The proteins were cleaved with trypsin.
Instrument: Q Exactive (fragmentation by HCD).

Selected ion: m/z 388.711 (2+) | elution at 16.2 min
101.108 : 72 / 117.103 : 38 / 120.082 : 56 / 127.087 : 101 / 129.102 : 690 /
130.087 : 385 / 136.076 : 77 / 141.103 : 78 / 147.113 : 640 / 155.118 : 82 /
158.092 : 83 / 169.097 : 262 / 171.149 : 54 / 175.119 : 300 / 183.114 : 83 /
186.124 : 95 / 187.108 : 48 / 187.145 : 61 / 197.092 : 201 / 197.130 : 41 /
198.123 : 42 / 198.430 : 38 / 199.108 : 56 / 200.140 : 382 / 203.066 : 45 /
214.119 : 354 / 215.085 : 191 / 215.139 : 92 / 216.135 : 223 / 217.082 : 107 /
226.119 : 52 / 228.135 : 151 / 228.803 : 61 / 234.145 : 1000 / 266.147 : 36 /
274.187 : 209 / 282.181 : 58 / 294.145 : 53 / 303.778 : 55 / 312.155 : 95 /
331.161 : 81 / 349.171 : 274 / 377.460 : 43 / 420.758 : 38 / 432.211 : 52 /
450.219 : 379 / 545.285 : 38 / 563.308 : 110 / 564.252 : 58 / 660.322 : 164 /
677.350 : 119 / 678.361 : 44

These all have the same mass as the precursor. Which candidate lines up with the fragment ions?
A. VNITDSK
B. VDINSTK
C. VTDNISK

A, VNITDSK.

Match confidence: 0.99
Ions assigned:
| m/z | ion |
|---|---|
| 147.113 | y1 |
| 234.145 | y2 |
| 349.171 | y3 |
| 450.219 | y4 |
| 563.308 | y5 |
| 677.350 | y6 |
| 214.119 | b2 |
| 129.102 | y1-H2O |
| 130.087 | y1-NH3 |
| 216.135 | y2-H2O |
| 331.161 | y3-H2O |
| 432.211 | y4-H2O |
| 660.322 | y6-NH3 |
| 197.092 | b2-NH3 |
| 186.124 | a2 |
| 187.145 | internal-IT-CO |
| 197.130 | internal-IT-H2O |
| 200.140 | internal-NI-CO |
| 203.066 | internal-DS |
| 215.139 | internal-IT |
| 217.082 | internal-TD |
| 228.135 | internal-NI |
| 101.108 | imm K |